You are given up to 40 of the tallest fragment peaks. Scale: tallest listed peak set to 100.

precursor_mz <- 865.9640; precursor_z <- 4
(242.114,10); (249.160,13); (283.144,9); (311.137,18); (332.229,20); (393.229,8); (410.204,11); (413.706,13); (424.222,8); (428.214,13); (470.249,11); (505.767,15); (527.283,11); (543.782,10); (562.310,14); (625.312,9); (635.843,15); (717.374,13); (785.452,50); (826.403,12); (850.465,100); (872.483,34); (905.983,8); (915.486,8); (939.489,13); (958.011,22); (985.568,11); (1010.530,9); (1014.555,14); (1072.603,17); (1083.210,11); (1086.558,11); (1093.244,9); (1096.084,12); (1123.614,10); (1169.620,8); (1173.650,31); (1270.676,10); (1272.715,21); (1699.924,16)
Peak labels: 850.465 y17²⁺ | 785.452 y7 | 872.483 y8 | 1173.650 y11 | 958.011 y19²⁺ | 1272.715 y12 | 332.229 y2 | 311.137 int(FY) | 1072.603 y10 | 1699.924 y17 | 635.843 b11²⁺ | 505.767 b9²⁺ | 562.310 b10²⁺ | 1014.555 y20²⁺ | 717.374 b12²⁺ | 428.214 int(PGSSV) | 1096.084 y21²⁺ | 1086.558 b20-NH3²⁺ | 527.283 int(PGSSVV) | 985.568 y9 | 1123.614 b10 | 242.114 int(PGS) | 1270.676 b11 | 1010.530 b9 | 283.144 int(FY-CO) | 424.222 int(LFY) | 905.983 y18-NH3²⁺ | 393.229 y7²⁺ | 1169.620 y22²⁺
Likeliest peptide: IAPTKNEQQLFYISQPGSSVVTSLSPGEAVK(+57.02)K (unlikely)
Measured neutral mass: 3459.827 Da

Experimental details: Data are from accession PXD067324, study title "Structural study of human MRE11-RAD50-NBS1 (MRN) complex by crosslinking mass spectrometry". The sample material stems from Homo sapiens. MRN (Expi293F) with 80 bp dsDNA, ATP and ATM crosslinked with BS3, SDS-PAGE, in-gel trypsin digestion, C18 StageTips; EASY-nLC 1200 55 cm C18 column, Orbitrap Exploris 480 DDA top10, stepped HCD; xiSEARCH crosslink search. The sample: material: purified recombinant MRN complex with ATM and DNA; strain: Expi293F (expression host); treatment: BS3 crosslinking with 80 bp dsDNA, ATP and ATM; extract: in-gel trypsin digest. The digestion used trypsin. Spectra were acquired on Orbitrap Exploris 480. Charge deconvolution was applied to those fragments whose charge was readable.